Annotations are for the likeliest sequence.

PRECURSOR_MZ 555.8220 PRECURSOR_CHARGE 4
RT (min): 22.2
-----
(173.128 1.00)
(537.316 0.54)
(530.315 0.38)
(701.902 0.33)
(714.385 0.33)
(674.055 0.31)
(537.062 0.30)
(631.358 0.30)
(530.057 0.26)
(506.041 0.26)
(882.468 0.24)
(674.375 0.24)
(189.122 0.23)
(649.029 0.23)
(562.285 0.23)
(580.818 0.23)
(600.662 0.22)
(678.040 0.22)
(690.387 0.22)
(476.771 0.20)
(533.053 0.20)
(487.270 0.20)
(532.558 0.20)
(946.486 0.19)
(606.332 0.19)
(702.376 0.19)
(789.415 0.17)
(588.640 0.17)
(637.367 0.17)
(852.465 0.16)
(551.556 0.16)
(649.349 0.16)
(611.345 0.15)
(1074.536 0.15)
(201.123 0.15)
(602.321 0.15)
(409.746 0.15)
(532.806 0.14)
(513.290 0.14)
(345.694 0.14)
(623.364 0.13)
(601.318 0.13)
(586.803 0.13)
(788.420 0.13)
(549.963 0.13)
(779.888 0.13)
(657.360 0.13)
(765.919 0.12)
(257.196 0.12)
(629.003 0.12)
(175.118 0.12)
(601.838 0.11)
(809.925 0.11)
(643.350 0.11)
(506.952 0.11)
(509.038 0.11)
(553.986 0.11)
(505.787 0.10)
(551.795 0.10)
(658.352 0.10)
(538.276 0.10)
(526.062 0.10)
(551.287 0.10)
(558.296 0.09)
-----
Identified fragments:
m/z 173.128: a2
m/z 701.902: b12 2+
m/z 674.055: y17 3+
m/z 631.358: y16 3+
m/z 882.468: y15 2+
m/z 189.122: y2
m/z 580.818: b10 2+
m/z 678.040: b17 3+
m/z 690.387: y6
m/z 637.367: b11 2+
m/z 551.556: parent-NH3 4+
m/z 201.123: b2
m/z 409.746: y7 2+
m/z 345.694: y6 2+
m/z 643.350: y11-NH3 2+
m/z 505.787: y17 4+
Rank 1: SLKKAFSRQNIEKKMNKLG, probability 0.90
Modifications: none
Calculated monoisotopic mass: 2219.2572 Da
Error: +0.7 ppm
Share of listed intensity explained: 33%
Bond coverage: 8 of 18
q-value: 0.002
From protein: Caveolae-associated protein 2 (CAVIN2, O95810)
Location: 241-259
Neutral mass: 2219.259 Da

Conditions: Species sampled: Homo sapiens. Sample details: material: blood serum; clinical group: healthy; extract: endogenous peptides (below 10 kDa ultrafiltrate, C18 desalted). Digestion: none; peptides measured without protease treatment. The measurements were made on Q Exactive HF.